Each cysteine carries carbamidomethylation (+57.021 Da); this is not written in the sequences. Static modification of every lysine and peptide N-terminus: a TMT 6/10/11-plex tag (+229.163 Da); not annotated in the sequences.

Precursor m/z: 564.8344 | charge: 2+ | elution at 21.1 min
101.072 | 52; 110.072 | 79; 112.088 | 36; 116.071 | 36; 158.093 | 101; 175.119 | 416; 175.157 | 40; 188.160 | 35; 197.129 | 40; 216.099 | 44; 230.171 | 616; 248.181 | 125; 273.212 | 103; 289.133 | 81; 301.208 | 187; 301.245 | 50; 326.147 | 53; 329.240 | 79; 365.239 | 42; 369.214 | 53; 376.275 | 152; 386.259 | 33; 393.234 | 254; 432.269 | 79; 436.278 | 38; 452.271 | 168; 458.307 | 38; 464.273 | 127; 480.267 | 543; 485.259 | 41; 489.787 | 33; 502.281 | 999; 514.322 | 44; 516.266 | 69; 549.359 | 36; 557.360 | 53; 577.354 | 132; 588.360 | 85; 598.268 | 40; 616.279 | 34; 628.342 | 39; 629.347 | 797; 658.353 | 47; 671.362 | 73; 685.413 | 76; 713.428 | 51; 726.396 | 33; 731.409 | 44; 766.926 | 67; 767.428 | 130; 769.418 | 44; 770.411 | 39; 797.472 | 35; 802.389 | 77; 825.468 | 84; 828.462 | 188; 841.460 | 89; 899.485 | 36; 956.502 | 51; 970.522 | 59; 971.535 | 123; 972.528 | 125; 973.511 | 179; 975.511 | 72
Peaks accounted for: 112.09 is immonium R-NH3, 158.09 is y1-NH3, 175.12 is y1, 230.17 is intact tag, 273.21 is a1, 301.21 is b1, 458.31 is y4, 671.36 is b5, 731.41 is y7, 770.41 is b6, 828.46 is y8, 841.46 is b7
Likeliest peptide: APSGEVAIR
Chance of being right: 0.99
Elemental formula: C46[13C]4H86N13[15N]O15 | Mass error: +3.6 ppm | Share of listed intensity explained: 25% | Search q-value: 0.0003 | Protein's organism: Rattus norvegicus | Measured neutral mass: 1127.654 Da | Stretches of unproven order: S3-E5
Likely also present: VGQDPVMR, charge 2, m/z 565.82; its peaks: 386.26 is b2, 502.28 is y4, 514.32 is b3, 629.35 is b4, 726.40 is b5, 802.39 is y7, 825.47 is b6

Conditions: The sample was sourced from Rattus norvegicus. Recorded for this sample: material: adenohypophysis; multiplexed conditions: negative control and GnRH (gonadorelin) treated. Proteolytic enzyme: trypsin. Peptides were fragmented with HCD and the spectra were recorded on Q Exactive HF.